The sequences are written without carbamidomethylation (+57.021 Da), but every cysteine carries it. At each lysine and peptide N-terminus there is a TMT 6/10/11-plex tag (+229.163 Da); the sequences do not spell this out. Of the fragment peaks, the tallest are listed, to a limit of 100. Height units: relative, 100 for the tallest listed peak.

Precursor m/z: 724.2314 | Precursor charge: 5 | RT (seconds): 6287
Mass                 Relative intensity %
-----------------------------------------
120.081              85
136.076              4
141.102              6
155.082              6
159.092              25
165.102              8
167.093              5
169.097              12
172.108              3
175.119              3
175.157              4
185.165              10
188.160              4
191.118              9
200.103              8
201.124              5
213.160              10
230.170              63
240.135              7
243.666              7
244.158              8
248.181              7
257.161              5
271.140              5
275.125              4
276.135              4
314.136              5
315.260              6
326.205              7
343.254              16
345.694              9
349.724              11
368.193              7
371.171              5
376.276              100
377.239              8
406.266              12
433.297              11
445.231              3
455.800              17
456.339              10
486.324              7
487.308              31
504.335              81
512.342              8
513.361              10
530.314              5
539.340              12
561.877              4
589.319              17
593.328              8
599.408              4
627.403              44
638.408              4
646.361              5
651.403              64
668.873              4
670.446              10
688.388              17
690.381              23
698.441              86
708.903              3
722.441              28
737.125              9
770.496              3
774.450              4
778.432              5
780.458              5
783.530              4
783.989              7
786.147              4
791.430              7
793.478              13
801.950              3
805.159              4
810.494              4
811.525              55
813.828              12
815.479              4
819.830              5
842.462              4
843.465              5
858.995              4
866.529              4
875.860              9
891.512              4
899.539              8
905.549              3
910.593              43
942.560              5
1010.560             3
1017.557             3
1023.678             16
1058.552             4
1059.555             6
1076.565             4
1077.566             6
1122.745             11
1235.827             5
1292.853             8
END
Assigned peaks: 376.28 is y1 +K, 504.34 is y2 +Q, 651.40 is y3 +F, 326.21 is y3^2+, 722.44 is y4 +A, 793.48 is y5 +A, 343.25 is b1 +L, 456.34 is b2 +L, 513.36 is b3 +G, 627.40 is b4 +N, 698.44 is b5 +A, 811.53 is b6 +I, 910.59 is b7 +V, 1023.68 is b8 +I, 1122.75 is b9 +V, 1235.83 is b10 +L, 1292.85 is b11 +G, 783.99 is b13^2+ +HH, 737.13 is b17^3+, 786.15 is b18^3+ +F, 819.83 is b19^3+ +T, 875.86 is b21^3+ +PA, 899.54 is b22^3+ +A, 486.32 is y2-H2O, 487.31 is y2-NH3, 244.16 is y2-NH3^2+, 315.26 is a1, 599.41 is a4, 670.45 is a5, 783.53 is a6, 141.10 is int(PA-CO), 169.10 is int(PA), 172.11 is int(AQ-CO), 185.17 is int(IV-CO), 200.10 is int(AQ), 213.16 is int(IV), 240.14 is int(PAA), 271.14 is int(AAQ), 275.13 is int(HH), 276.14 is int(FQ), 368.19 is int(PAAQ), 445.23 is int(LGHH), 530.31 is int(GKD), 120.08 is immonium F, 230.17 is whole tag
Call: LLGNAIVIVLGHHLGKDFTPAAQAAFQK (confidence 0.99)
Modifications: only the fixed ones | Chemical formula: C160[13C]12H277N40[15N]3O41 | Matched intensity: 71% | Backbone bonds with an ion: 22 of 27 | Order not fixed by the main ion series: L14-D17, P20-A21

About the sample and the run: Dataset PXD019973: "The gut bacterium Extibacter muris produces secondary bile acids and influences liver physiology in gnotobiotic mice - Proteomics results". Sample: Mus musculus. The enzyme used for digestion was trypsin. Spectrometer: Q Exactive HF.